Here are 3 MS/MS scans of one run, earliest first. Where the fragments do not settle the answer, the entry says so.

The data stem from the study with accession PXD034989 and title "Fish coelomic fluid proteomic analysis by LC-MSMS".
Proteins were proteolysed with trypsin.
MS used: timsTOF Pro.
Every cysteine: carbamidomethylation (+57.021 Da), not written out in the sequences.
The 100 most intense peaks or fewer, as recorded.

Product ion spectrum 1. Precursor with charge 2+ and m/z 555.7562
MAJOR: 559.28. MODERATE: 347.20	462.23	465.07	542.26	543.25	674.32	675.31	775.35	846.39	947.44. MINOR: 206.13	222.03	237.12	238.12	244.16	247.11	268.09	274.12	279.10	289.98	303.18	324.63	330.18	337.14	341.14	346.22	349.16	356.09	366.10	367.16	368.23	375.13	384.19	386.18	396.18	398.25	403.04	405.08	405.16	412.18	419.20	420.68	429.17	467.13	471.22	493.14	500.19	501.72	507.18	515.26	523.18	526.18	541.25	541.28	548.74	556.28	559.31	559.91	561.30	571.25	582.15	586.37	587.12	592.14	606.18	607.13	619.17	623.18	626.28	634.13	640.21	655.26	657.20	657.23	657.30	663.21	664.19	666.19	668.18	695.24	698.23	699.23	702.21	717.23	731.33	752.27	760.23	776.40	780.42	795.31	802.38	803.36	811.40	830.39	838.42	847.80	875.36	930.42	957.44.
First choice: YTATDPDTAR (99%)
Molecular formula: C46H71N13O19; Monoisotopic mass: 1109.4989 Da
Labelled peaks: 330.18 -> y3-NH3 | 347.20 -> y3 | 419.20 -> b4-H2O | 462.23 -> y4 | 541.28 -> y5-H2O | 542.26 -> y5-NH3 | 559.28 -> y5 | 674.32 -> y6 | 775.35 -> y7 | 846.39 -> y8 | 930.42 -> y9-NH3 | 947.44 -> y9

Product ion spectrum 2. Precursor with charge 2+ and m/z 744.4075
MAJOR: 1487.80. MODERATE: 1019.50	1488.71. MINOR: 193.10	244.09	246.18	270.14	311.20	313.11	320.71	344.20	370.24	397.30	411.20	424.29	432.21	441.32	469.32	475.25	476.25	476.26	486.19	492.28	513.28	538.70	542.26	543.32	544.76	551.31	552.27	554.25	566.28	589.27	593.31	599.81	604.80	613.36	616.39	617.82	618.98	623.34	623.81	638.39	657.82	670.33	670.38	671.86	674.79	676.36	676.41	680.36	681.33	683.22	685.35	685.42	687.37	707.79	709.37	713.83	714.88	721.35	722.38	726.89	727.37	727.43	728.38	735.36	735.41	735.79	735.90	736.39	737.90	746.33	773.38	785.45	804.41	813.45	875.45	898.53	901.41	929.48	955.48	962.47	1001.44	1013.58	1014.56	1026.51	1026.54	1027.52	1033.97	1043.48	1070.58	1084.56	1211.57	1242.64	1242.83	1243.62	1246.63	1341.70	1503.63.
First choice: KLGGIGSATLDGGDVK (90%)
Molecular formula: C63H110N18O23; Monoisotopic mass: 1486.7991 Da
Labelled peaks: 441.32 -> a5 | 469.32 -> b5 | 475.25 -> y5 | 613.36 -> b7 | 623.81 -> y14++ | 671.86 -> y15-NH3++ | 680.36 -> y15++ | 685.35 -> y7-H2O | 735.41 -> precursor-H2O++ | 735.90 -> precursor-NH3++ | 736.39 -> precursor-NH3++ isotope | 785.45 -> b9 | 804.41 -> y8 | 875.45 -> y9 | 898.53 -> b10 | 962.47 -> y10 | 1013.58 -> b11 | 1019.50 -> y11 | 1070.58 -> b12 | 1242.64 -> b14 | 1246.63 -> y14 | 1341.70 -> b15 | 1487.80 -> precursor

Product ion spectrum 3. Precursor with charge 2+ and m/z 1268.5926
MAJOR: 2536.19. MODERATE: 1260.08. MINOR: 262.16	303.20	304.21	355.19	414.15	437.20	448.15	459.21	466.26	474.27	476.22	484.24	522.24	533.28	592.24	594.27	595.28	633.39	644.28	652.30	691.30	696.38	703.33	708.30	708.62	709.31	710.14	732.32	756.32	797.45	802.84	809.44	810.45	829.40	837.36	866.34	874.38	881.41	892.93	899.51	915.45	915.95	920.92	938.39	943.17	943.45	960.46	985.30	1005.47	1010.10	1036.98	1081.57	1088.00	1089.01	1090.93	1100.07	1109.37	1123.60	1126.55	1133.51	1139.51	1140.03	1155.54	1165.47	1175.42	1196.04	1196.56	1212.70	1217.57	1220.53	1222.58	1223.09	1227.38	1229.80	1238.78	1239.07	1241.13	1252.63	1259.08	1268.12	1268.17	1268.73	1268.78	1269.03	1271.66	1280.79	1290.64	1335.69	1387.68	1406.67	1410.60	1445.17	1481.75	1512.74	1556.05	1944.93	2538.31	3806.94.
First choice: FLTCADPSLQCDYGVIMVYGVK (60%); else another sequence or form (40%)
Labelled peaks: 303.20 -> y3 | 466.26 -> y4 | 522.24 -> b4 | 696.38 -> y6 | 708.30 -> b6 | 874.38 -> b8-H2O | 1005.47 -> b9 | 1088.00 -> y19++ | 1133.51 -> b10 | 1260.08 -> precursor-NH3++ | 2536.19 -> precursor